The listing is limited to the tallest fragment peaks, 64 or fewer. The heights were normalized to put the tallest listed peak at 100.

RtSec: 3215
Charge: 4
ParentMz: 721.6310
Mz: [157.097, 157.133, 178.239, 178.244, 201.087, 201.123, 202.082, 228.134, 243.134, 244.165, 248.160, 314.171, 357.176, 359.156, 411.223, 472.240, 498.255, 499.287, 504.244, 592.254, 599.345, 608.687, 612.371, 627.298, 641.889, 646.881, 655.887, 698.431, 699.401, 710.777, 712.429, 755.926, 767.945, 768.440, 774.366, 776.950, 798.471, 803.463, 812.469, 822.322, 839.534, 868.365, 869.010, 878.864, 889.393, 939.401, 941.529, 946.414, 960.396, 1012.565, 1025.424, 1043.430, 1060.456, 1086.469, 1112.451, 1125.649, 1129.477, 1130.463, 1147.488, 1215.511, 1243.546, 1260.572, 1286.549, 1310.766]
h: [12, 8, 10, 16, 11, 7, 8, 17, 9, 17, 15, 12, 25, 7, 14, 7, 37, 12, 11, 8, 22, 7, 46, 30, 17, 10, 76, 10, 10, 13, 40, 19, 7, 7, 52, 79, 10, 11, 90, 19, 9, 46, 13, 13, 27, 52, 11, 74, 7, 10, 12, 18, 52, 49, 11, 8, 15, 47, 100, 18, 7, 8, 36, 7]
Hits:
1) KQEIIKVTEQLIEAISNGDFESYTK - firm, 99%
Share of listed intensity explained: 67%
Bond coverage: 17 of 24
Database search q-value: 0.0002
Protein: Calcium/calmodulin-dependent protein kinase type II subunit alpha (CAMK2A, Q9UQM7)
Organism: Homo sapiens
Neutral mass: 2882.495 Da
Residues whose order the peaks leave open: K1-I4, K6-V7, T8-Q10, T24-K25
Marked peaks: [(248.160, "y2"), (411.223, "y3"), (498.255, "y4"), (627.298, "y5"), (774.366, "y6"), (889.393, "y7"), (946.414, "y8"), (1060.456, "y9"), (1147.488, "y10"), (1260.572, "y11"), (499.287, "b4"), (612.371, "b5"), (839.534, "b7"), (599.345, "b10++"), (1310.766, "b11"), (655.887, "b11++"), (712.429, "b12++"), (776.950, "b13++"), (812.469, "b14++"), (869.010, "b15++"), (608.687, "b16+++"), (1043.430, "y9-NH3"), (1129.477, "y10-H2O"), (1130.463, "y10-NH3"), (1243.546, "y11-NH3"), (646.881, "b11-H2O++"), (767.945, "b13-H2O++"), (768.440, "b13-NH3++"), (803.463, "b14-H2O++"), (201.087, "int(EA)"), (201.123, "int(VT)"), (202.082, "int(SN)"), (243.134, "int(EI)"), (314.171, "int(IEA)"), (359.156, "int(TEQ)"), (472.240, "int(TEQL)")]

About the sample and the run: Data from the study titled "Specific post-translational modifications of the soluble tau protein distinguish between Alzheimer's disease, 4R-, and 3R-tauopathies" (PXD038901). Origin (species): Homo sapiens. Conditions of this sample: material: post mortem brain cortex. Proteins were proteolysed with trypsin. Instrument = Orbitrap Fusion Lumos; fragmentation = HCD.